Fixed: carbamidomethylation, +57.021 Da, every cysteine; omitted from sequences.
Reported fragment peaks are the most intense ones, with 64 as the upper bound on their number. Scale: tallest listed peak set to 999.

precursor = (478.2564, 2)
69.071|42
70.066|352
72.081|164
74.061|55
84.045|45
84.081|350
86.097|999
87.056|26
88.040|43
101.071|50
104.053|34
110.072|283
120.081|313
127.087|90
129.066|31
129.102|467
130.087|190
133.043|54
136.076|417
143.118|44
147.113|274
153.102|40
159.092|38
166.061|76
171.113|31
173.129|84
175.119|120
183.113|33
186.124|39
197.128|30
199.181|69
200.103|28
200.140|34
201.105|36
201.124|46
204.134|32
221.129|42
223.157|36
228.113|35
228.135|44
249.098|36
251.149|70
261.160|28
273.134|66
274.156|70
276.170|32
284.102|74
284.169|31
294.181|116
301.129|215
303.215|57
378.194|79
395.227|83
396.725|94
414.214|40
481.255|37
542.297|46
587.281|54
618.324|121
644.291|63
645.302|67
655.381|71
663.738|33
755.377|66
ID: YHLFTFK
Certainty: 99%
Modifications: none | Chemical formula: C49H66N10O10 | Calculated mass: 954.4963 Da | Bond coverage: 6 of 6 | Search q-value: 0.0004 | Source protein: ADF-H domain-containing protein (DPMN_129831, A0A9D4K0W8) | Observed mass: 954.498 Da | Order not fixed by the main ion series: none
Peaks accounted for: 74.061 immonium T | 84.081 immonium K-NH3 | 86.097 immonium L/I | 110.072 immonium H | 120.081 immonium F | 129.102 y1-H2O+ | 130.087 y1-NH3+ | 136.076 immonium Y | 147.113 y1+ | 223.157 internal HL-CO | 251.149 internal HL | 261.160 internal LF | 273.134 a2+ | 276.170 y2-H2O+ | 294.181 y2+ | 301.129 b2+ | 395.227 y3+ | 396.725 y6++ | 414.214 b3+ | 542.297 y4+ | 655.381 y5+

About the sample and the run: The sample originates from Dreissena polymorpha. Peptides were generated by digestion with trypsin. Measurements were performed with Q Exactive as the instrument.